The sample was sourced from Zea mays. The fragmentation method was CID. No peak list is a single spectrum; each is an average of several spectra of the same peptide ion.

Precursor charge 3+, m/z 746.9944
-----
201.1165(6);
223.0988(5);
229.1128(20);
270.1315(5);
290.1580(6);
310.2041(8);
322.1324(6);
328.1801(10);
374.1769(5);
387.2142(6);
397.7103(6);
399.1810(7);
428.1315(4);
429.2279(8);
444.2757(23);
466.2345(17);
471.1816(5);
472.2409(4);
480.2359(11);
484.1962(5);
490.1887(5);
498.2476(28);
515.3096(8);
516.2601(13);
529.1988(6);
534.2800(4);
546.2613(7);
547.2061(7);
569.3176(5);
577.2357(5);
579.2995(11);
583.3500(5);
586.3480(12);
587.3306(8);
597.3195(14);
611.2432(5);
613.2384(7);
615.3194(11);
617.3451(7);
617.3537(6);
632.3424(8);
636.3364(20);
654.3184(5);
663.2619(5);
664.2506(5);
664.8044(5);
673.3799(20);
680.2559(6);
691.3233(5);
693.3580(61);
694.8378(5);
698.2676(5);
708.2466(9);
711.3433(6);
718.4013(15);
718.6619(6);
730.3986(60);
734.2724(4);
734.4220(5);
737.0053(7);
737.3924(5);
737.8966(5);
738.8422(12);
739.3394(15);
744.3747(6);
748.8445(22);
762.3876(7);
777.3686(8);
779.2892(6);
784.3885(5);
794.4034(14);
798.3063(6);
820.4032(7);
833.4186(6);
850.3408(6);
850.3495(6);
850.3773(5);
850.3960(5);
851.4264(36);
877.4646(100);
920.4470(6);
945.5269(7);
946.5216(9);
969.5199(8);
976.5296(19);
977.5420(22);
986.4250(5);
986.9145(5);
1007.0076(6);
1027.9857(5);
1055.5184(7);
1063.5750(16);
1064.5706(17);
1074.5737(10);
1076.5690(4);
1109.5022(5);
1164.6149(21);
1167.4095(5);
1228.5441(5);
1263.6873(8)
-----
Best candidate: SYDSSWANTGDGFGTGGLYGAR 0.90
Explained intensity: 21%
Peak identities: y4 466.23, y5(2+) 290.16, y6 636.34, y7 693.36, y8 794.40, y8(2+) 397.71, y9 851.43, y11 1055.52, y14(2+) 664.80, y17(2+) 850.38, y8-NH3 777.37, y9-H2O 833.42, y20-NH3(2+) 986.43, b6-H2O 708.25, b7-H2O 779.29, b11-NH3 1167.41, y20-NH3(2+) 13C 986.91